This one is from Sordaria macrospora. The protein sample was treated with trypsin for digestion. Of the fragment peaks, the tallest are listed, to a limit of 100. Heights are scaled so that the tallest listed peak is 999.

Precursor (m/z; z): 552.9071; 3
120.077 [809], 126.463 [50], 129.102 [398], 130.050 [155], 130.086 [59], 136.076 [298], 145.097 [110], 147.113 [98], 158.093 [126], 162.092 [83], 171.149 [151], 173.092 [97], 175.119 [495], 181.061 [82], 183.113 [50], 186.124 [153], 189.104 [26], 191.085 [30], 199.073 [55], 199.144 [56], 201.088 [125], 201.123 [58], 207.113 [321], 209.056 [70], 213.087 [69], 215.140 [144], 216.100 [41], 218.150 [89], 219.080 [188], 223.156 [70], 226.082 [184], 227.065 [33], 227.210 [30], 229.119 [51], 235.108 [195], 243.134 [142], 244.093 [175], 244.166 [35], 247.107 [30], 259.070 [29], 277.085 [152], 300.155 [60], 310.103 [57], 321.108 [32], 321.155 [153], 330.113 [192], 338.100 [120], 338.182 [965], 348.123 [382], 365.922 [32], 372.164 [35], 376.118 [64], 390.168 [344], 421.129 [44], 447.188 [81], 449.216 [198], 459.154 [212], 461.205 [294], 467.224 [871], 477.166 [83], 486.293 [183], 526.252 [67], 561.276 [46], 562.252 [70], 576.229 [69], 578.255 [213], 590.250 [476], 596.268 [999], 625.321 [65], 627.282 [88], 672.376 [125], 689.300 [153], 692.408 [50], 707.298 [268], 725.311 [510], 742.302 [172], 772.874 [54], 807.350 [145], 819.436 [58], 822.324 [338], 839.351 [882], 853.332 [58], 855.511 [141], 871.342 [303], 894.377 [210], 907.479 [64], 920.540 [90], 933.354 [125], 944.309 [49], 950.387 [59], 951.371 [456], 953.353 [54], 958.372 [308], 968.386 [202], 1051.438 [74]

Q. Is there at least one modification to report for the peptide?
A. Affirmative: oxidation on M3.

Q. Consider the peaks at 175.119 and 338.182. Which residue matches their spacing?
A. Observed difference: 163.063. Matching residue: tyrosine (Y). Residue mass: 163.063.

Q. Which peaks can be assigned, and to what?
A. y4 596.268, y2 338.182, y6 839.351, y3 467.224, y5 725.311, y1 175.119, b5 590.250, y7-NH3 951.371, internal-EM[Oxidation]A 348.123, b3 390.168, y6-NH3 822.324, immonium Y 136.076, b4 461.205, y5-H2O 707.298, y4-H2O 578.255, y7 968.386, y3-H2O 449.216, internal-EM[Oxidation]A-H2O 330.113, internal-M[Oxidation]A 219.080, internal-EN-H2O 226.082, internal-EN 244.093, y2-NH3 321.155, internal-EM[Oxidation] 277.085, a2 215.140, b2 243.134, y1-NH3 158.093, internal-AE 201.088, internal-AE-CO 173.092, internal-EM[Oxidation]AE 477.166, internal-M[Oxidation]AEV 447.188, a5 562.252, b5-CH4SO 526.252, b6-CH4SO 625.321, internal-AEV 300.155, y7-H2O 950.387, internal-EV-CO 201.123, internal-EV 229.119, b3-H2O 372.164, internal-M[Oxidation]A-CO 191.085

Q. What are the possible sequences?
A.
1) IEM[Oxidation]AEVENEEEYR | 99%

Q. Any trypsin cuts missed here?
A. Zero.

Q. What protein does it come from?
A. G domain-containing protein (SMACR_06945, A0A8S8ZGE2), residues 343 to 355.